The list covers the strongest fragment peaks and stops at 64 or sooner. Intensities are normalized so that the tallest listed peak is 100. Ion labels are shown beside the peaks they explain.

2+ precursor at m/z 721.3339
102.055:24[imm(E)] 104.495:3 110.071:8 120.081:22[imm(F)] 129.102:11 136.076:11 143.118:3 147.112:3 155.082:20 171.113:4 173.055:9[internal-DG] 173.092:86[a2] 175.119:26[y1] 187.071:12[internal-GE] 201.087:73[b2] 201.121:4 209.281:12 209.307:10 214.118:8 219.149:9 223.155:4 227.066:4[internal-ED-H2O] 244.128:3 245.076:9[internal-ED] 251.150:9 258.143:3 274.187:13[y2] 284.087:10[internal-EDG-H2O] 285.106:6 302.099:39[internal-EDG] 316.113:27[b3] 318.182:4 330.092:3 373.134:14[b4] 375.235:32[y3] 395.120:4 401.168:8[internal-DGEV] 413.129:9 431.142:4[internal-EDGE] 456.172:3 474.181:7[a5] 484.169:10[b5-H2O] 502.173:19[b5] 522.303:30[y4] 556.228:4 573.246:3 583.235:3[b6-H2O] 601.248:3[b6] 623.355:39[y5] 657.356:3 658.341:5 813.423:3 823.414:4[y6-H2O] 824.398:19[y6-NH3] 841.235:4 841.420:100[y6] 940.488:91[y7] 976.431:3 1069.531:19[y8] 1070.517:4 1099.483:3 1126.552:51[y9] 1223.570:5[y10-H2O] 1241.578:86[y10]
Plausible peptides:
* AEDGEVW(+31.99)TFTVR (prob. 0.90)
Modified residues: dioxidation on W7
Chemical formula: C63H92N16O23
Explained intensity: 83%
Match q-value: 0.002
Order taken from the database: A1-E2

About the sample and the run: The sample analysed here came from Arabidopsis thaliana. Proteins were subjected to digestion with trypsin. Acquired on Q Exactive HF with HCD.